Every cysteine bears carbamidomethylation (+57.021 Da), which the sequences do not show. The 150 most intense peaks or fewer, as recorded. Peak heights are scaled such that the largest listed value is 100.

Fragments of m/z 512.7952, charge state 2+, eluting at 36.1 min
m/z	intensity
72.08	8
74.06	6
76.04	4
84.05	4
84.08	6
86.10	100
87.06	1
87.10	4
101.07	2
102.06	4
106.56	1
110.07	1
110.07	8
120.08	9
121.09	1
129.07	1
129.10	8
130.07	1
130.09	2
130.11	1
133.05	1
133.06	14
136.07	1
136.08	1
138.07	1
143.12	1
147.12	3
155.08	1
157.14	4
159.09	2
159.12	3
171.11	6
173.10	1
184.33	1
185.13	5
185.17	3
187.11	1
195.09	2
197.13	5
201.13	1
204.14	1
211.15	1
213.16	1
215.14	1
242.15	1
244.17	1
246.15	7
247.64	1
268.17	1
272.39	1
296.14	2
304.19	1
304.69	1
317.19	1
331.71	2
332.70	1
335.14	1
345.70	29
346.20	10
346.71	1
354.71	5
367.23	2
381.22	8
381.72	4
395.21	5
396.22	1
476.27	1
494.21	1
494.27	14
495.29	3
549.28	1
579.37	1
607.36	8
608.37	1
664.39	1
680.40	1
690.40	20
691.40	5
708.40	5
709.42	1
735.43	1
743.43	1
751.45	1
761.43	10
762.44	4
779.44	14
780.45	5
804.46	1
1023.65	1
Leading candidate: HGTVVLTALGG (99%)
Mods: none
Calculated monoisotopic mass: 1023.5713 Da
Explained intensity: 72%
Cleavages seen: 6 of 10
Protein's organism: Equus caballus
Order not fixed by the main ion series: H1-V4
Interpreted peaks:
72.08 → immonium V
86.10 → immonium L/I
87.10 → immonium L/I 13C
110.07 → immonium H
133.06 → y2
143.12 → internal LG-CO
171.11 → internal LG
201.13 → internal TV
213.16 → internal VL
246.15 → y3
247.64 → b5++
345.70 → b7-H2O++
346.20 → b7-H2O++ 13C
381.22 → b8-H2O++
381.72 → b8-H2O++ 13C
395.21 → b4
494.27 → b5
607.36 → b6
608.37 → b6 13C
690.40 → b7-H2O
691.40 → b7-H2O 13C
708.40 → b7
761.43 → b8-H2O
762.44 → b8-H2O 13C
779.44 → b8
780.45 → b8 13C

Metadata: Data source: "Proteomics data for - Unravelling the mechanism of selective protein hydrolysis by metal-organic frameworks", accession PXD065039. Organism of origin: Bos taurus. Recorded for this sample: material: purified myoglobin; treatment: UiO-66 hydrolysis. Proteins were cut into peptides with trypsin. What were the spectra measured on? Q Exactive HF.